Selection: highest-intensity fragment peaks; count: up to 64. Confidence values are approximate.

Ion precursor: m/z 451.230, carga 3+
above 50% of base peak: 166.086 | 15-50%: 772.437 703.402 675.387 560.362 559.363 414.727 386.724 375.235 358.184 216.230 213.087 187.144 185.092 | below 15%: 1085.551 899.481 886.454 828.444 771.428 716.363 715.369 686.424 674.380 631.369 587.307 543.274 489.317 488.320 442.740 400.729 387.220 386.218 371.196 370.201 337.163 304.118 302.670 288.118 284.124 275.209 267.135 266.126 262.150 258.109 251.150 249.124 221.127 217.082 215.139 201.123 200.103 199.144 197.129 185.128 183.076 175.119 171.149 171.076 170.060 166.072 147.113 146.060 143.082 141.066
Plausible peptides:
1. AQHLHQLAADTF [very strong]
Modifications: none | Monoisotopic mass: 1350.6680 Da | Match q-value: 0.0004 | Measured neutral mass: 1350.668 Da | Peptide ends: one end was not made by the enzyme | Order not fixed by the main ion series: A1-Q2, L4-H5, A9-D10
Assignments:
166.086,y1 +F
267.135,y2 +T
200.103,b2 +AQ
337.163,b3 +H
587.307,b5 +LH
715.369,b6 +Q
358.184,b6^2+
828.444,b7 +L
414.727,b7^2+
899.481,b8 +A
1085.551,b10 +AD
543.274,b10^2+
249.124,y2-H2O
183.076,b2-NH3
258.109,internal AAD
288.118,internal ADT

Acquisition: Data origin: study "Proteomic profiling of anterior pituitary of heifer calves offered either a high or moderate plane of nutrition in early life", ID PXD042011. Biological source: Bos taurus. Sample details: material: anterior pituitary; time: 21 weeks of age. The proteins had been digested by trypsin. How were the spectra acquired? On Q Exactive HF, using HCD.